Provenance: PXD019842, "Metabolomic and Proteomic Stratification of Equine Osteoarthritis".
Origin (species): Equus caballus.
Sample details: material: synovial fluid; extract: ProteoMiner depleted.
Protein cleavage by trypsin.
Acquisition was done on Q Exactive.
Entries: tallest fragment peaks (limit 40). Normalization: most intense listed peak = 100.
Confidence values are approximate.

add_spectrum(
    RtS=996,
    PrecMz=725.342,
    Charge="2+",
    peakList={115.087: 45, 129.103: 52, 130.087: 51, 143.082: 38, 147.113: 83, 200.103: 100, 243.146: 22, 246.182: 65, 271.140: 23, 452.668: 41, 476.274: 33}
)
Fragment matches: y1 +K (147.113), y2 +V (246.182), y4 +TE (476.274), b2 +AA (143.082), b3 +G (200.103), b4 +A (271.140), y1-H2O (129.103), y1-NH3 (130.087), a2 (115.087), a4 (243.146)
Rank 1: AAGAAGDHHADTEVK
Confidence in the match: 90%
Elemental formula: C59H92N20O23; Calculated mass: 1448.6644 Da; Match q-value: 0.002; Source protein: peptidylprolyl isomerase (FKBP4, A0A3Q2HX27); Protein positions: 427-441; Species: Equus caballus; Measured neutral mass: 1448.669 Da; Stretches of unproven order: A5-D11, T12-E13